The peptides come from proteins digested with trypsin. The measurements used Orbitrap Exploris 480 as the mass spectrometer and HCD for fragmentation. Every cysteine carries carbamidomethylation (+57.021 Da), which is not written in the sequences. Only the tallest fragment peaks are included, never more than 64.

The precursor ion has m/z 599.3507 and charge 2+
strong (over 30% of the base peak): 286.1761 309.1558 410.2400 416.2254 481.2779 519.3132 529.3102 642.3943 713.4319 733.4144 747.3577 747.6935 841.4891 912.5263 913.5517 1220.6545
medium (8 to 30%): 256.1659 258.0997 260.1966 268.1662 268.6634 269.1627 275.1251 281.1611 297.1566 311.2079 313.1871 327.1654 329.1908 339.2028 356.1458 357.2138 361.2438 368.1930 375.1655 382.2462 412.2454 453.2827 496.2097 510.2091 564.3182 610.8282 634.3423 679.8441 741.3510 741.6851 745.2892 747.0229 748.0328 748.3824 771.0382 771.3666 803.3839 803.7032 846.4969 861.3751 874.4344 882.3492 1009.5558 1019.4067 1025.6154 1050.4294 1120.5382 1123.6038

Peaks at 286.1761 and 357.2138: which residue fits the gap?
Measured gap 71.0377 versus residue mass 71.0371: a match to alanine (A).

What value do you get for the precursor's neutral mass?
A neutral mass of 1196.687 Da follows from (m/z − 1.00728) × 2.

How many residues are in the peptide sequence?
12 amino acid residues.

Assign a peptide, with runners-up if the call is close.
TALAQALISGPR - near certain, 99%

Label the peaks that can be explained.
329.1908 → y3
416.2254 → y4
529.3102 → y5
642.3943 → y6
713.4319 → y7
841.4891 → y8
912.5263 → y9
1025.6154 → y10
286.1761 → b3
357.2138 → b4
313.1871 → y6-NH3++
412.2454 → y8-H2O++
268.1662 → b3-H2O
339.2028 → b4-H2O
256.1659 → internal-ALA

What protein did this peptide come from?
ABC transporter (BHS09_28925, A0AAE6G467), residues 157 to 168; the same sequence is also encoded elsewhere (other genes: 1).